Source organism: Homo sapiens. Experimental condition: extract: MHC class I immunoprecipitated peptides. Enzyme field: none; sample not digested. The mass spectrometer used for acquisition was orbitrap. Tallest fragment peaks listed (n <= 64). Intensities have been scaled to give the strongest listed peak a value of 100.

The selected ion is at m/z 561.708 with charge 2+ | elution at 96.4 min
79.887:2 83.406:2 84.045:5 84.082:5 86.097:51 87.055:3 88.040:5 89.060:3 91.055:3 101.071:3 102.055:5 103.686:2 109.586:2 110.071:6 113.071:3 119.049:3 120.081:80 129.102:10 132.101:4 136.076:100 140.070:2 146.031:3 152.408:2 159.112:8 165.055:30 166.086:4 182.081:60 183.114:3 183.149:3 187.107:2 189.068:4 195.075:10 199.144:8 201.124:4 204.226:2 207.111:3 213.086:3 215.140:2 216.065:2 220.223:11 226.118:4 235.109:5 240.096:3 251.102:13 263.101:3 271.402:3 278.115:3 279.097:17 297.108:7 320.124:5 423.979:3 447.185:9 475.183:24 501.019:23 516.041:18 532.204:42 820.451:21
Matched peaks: 182.081 y1 +Y; 297.108 y2 +D; 213.086 b2 +(-17.03)-QT; 475.183 b4 +DF; 532.204 b5 +G; 279.097 y2-18; 195.075 b2-18; 84.045 a1; 447.185 a4; 189.068 int(GM); 235.109 int(DF-28); 263.101 int(DF); 320.124 int(DFG); 88.040 immonium D; 101.071 immonium Q; 120.081 immonium F; 136.076 immonium Y
First choice: (-17.03)-QTDFGMYDY - 99%
Cleavages seen: 5 of 8; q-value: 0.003; Observed mass: 1121.401 Da; Residues whose order the peaks leave open: Q1-T2, D3-F4, M6-Y7